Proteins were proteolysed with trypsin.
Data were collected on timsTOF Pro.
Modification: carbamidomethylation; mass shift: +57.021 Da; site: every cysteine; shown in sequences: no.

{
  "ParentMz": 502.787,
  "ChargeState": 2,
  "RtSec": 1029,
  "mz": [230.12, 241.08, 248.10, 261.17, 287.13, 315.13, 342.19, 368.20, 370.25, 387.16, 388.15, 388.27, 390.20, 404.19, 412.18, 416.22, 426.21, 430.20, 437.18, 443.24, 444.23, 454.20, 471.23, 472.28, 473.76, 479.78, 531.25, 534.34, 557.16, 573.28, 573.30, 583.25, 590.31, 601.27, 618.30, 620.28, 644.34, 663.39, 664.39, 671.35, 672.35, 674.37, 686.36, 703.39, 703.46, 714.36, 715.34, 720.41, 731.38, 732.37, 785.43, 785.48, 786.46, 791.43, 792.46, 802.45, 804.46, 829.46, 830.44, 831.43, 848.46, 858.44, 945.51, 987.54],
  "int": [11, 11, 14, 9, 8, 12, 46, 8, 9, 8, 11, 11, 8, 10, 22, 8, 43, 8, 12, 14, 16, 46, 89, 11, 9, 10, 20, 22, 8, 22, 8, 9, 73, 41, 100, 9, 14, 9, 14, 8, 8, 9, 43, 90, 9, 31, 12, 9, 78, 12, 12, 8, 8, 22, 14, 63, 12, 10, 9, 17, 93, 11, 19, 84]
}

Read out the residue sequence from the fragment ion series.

The precursor sits at m/z 502.787 with charge 2+, so the neutral mass is 1003.559 Da.

y ladder, starting at 19.018 for water plus a proton, read from the C-terminus:
y 534.34: +515.32 = a gap (residues unknown)
y 663.39: +129.05 = E
y 791.43: +128.04 = Q
y 848.46: +57.03 = G
Difference between MH+ and the last y ion: 156.11 = R

b series, read from the N-terminus, beginning at a proton (1.007):
b 342.19: +341.18 = a gap (residues unknown)
b 471.23: +129.04 = E
b 618.30: +147.07 = F
b 731.38: +113.08 = L/I
b 830.44: +99.06 = V
(MH+ - H2O) less the final b ion: 156.12 = R

Spectrum assigned to RGQEFLVR (calc. 1003.556 Da). The ladders do not distinguish L from I.

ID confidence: 0.99
Matched peaks: internal GQE (315.13), b3 (342.19), y3-NH3 (370.25), internal EFL (390.20), y7-NH3(2+) (416.22), b4-NH3 (454.20), b4 (471.23), y4 (534.34), a5 (590.31), b5-NH3 (601.27), b5 (618.30), y5 (663.39), a6 (703.39), b6-NH3 (714.36), b6 (731.38), y6 (791.43), a7 (802.45), b7 (830.44), y7-NH3 (831.43), y7 (848.46)